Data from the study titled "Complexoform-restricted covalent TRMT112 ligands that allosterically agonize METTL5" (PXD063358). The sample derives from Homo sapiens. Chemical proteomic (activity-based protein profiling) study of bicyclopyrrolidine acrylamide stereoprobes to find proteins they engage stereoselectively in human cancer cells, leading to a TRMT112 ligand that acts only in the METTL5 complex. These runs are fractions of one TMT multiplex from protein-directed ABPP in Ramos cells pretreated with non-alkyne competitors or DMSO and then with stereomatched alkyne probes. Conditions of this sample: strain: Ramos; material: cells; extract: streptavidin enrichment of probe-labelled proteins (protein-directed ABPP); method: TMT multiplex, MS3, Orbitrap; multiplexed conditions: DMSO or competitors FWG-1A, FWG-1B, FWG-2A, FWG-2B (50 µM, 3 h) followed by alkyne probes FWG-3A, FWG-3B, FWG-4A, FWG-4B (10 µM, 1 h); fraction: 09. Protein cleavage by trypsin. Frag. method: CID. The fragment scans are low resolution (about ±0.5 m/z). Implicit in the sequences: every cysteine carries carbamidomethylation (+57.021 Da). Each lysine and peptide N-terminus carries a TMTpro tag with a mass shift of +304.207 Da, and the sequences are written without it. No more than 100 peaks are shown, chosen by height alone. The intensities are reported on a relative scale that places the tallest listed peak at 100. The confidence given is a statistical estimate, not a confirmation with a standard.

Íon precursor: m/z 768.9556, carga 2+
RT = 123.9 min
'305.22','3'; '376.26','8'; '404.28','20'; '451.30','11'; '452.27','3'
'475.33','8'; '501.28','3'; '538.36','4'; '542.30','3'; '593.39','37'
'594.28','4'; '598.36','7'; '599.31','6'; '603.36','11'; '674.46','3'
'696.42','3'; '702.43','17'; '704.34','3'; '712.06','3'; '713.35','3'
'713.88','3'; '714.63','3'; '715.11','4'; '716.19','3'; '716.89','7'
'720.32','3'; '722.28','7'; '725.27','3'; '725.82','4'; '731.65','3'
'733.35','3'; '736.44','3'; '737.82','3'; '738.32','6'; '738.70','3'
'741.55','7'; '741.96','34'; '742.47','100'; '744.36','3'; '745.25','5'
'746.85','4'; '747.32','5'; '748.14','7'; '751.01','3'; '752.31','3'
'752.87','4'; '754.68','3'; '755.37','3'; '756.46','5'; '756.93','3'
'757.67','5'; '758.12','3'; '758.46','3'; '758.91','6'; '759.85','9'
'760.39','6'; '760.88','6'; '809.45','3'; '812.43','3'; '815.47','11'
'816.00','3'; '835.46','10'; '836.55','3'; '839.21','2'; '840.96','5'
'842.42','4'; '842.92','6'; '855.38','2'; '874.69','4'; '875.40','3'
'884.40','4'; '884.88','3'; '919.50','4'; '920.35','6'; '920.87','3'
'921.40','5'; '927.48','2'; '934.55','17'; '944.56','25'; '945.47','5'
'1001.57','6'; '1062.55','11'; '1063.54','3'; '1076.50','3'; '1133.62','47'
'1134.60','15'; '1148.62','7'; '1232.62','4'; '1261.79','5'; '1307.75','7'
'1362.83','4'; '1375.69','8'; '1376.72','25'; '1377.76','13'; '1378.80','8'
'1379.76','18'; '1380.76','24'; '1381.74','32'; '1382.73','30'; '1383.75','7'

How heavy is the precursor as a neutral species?
By the relation M = (m/z − 1.00728) × 2, M is 1535.897 Da.

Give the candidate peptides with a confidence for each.
VAQVLEGFITR
Reliability: 99%

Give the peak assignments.
376.26 a1; 404.28 b1; 475.33 b2; 593.39 y5; 594.28 y5 isotope; 603.36 b3; 674.46 a4; 702.43 b4; 704.34 y6-H2O; 722.28 y6; 759.85 prec-H2O++; 815.47 b5; 835.46 y7; 836.55 y7 isotope; 927.48 b6-NH3; 934.55 y8; 944.56 b6; 945.47 b6 isotope; 1001.57 b7; 1062.55 y9; 1063.54 y9 isotope; 1133.62 y10; 1134.60 y10 isotope; 1148.62 b8; 1261.79 b9; 1362.83 b10

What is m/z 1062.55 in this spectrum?
The identity of the m/z 1062.55 peak is y9: the last 9 residues (QVLEGFITR), charge 1+.